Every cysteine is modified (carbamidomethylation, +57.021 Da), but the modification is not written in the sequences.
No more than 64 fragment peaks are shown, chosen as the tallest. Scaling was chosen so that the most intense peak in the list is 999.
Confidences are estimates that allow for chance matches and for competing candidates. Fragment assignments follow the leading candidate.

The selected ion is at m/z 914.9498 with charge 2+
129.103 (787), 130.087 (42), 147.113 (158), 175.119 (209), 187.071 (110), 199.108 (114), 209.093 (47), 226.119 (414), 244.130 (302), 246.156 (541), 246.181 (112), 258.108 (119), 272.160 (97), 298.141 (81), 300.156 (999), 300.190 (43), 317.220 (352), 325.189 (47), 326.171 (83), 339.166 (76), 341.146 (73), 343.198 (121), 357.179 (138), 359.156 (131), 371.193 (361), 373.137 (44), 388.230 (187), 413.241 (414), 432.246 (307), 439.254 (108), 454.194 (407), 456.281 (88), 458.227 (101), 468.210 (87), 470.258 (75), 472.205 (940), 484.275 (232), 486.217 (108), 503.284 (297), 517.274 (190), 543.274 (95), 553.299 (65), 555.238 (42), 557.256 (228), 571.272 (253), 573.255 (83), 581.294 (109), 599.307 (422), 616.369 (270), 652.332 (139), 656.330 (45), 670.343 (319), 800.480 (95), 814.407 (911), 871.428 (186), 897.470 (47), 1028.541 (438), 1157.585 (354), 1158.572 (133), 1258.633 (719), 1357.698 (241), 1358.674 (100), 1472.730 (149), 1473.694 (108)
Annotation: 175.119 (y1), 246.156 (y2), 388.230 (y4), 517.274 (y5), 814.407 (y8), 458.227 (y9^2+), 1028.541 (y10), 1157.585 (y11), 1258.633 (y12), 1357.698 (y13), 1472.730 (y14), 357.179 (b3), 472.205 (b4), 571.272 (b5), 670.343 (y13-H2O^2+), 339.166 (b3-H2O), 454.194 (b4-H2O), 199.108 (internal-TP), 244.130 (internal-DK), 298.141 (internal-PAE), 343.198 (internal-KDV), 359.156 (internal-DKD)
Best hit: [Acetyl]-ADKDVTELTPAEEAAAR
How sure: very likely
Mods: acetylation on the N-terminus | Molecular formula: C76H125N21O31 | Monoisotopic mass: 1827.8850 Da | Precursor mass error: +0.0 ppm | Share of listed intensity explained: 47% | Bond coverage: 11 of 16 | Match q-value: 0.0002 | Protein match: Nuclear movement protein nudC (NCU02588, V5IQG2) | Position in protein: 2-18 | Precursor neutral mass: 1827.885 Da | Stretches of unproven order: A1-K3, P10-E12

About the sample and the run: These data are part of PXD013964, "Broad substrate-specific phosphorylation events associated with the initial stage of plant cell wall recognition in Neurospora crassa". Material from Neurospora crassa was analysed. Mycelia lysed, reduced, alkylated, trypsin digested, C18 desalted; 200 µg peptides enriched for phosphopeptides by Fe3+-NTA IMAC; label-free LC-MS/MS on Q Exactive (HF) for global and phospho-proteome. The sample: strain: FGSC 2489; genotype: wild type; medium: Vogel's salts, pre-grown on 2% sucrose; treatment: cellobiose; dose: 0.5%; time: 2 minute. Cleavage enzyme: trypsin.